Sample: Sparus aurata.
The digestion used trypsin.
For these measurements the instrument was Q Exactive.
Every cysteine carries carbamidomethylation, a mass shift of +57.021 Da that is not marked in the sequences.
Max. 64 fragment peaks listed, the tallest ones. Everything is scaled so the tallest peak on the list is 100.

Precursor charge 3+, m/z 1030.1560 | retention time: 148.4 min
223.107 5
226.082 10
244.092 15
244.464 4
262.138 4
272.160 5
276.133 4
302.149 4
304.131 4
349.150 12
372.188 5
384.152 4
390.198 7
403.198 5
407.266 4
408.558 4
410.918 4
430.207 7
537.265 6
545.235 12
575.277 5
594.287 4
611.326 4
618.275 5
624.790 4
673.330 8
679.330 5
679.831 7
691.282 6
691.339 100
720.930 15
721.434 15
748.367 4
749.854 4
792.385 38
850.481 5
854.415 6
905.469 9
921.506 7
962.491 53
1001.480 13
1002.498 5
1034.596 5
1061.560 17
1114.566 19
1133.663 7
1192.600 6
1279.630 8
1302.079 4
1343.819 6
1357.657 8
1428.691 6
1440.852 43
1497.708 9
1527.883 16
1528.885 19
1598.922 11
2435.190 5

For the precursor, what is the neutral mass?
Mass (neutral) 3087.446 Da, computed as (m/z − 1.00728) × 3.

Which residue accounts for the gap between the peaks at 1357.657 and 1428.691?
A residue mass of 71.037, that of alanine (A), matches the observed gap of 71.034.

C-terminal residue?
Lysine, K.

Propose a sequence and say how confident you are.
GVFHGIENFINEASYMSMVGLTPGFQDK
Estimated probability: 99%

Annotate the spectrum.
- internal-EN-H2O, 226.082
- internal-EN, 244.092
- y2, 262.138
- internal-GLT, 272.160
- internal-FQ, 276.133
- internal-PGF, 302.149
- y3-H2O, 372.188
- y3, 390.198
- internal-TPGF, 403.198
- internal-PGFQ, 430.207
- y4, 537.265
- internal-PGFQD, 545.235
- y5, 594.287
- b6, 611.326
- y6-H2O, 673.330
- b12++, 679.330
- b12++ 13C, 679.831
- y6, 691.339
- b14-NH3++, 749.854
- y7, 792.385
- b8, 854.415
- y8, 905.469
- y9, 962.491
- b9, 1001.480
- y10, 1061.560
- b10, 1114.566
- y11, 1192.600
- y12, 1279.630
- b12, 1357.657
- b13, 1428.691
- b14-H2O, 1497.708

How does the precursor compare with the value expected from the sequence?
Expected m/z 1030.1563; deviation -0.3 ppm.

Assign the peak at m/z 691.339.
m/z 691.339 represents y6, namely the last 6 residues (PGFQDK), charge 1+.

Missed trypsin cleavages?
No missed sites.